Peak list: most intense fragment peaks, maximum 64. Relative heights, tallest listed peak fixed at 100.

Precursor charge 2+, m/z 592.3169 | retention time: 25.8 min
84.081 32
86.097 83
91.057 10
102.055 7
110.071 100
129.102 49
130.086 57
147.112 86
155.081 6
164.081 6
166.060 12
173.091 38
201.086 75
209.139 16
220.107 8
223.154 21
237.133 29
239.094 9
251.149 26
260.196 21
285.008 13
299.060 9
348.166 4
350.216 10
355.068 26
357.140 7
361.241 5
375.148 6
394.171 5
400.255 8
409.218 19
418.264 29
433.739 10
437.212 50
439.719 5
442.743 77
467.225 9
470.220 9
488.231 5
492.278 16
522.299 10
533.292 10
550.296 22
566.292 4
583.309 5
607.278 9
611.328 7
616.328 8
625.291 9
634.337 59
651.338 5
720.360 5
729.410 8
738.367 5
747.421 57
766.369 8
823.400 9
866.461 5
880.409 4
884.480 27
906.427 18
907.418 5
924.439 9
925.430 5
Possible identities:
* AEVHITDGTIK, probability 99%
Modifications: none | Theoretical neutral mass: 1182.6245 Da | Error: -4.4 ppm | Source protein: Uncharacterized protein (NITMOv2_3179, A0A0K2GF44) | Species: Nitrospira moscoviensis | Order taken from the database: A1-E2
Interpreted peaks:
ion	m/z
imm. K-NH3	84.08
imm. L/I	86.10
imm. E	102.06
imm. H	110.07
y1-H2O	129.10
y1-NH3	130.09
y1	147.11
a2	173.09
b2	201.09
VH-CO internal	209.14
HI-CO internal	223.15
VH internal	237.13
HI internal	251.15
y2	260.20
VHI internal	350.22
y3	361.24
TDGT internal	375.15
y4-H2O	400.26
a4	409.22
y4	418.26
y8-H2O++	433.74
b4	437.21
y8++	442.74
HITD internal	467.23
y9++	492.28
a5	522.30
y5	533.29
b5	550.30
parent-H2O++	583.31
y6-H2O	616.33
y6	634.34
b6	651.34
y7-H2O	729.41
y7	747.42
b7	766.37
y8-H2O	866.46
y8	884.48
b9-H2O	906.43
b9	924.44

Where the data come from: The sample material stems from Nitrospira moscoviensis. Experimental condition: run type: fraction series; strain: M-1; genome: NZ_CP011801.1; material: cells; medium: NOB mineral salts medium with nitrite; setting: membrane bioreactor, steady state; extract: soluble protein fraction, high pH reversed-phase fractionated; fraction: high pH fraction 2. Proteolysis: trypsin. Spectra were acquired on Q Exactive.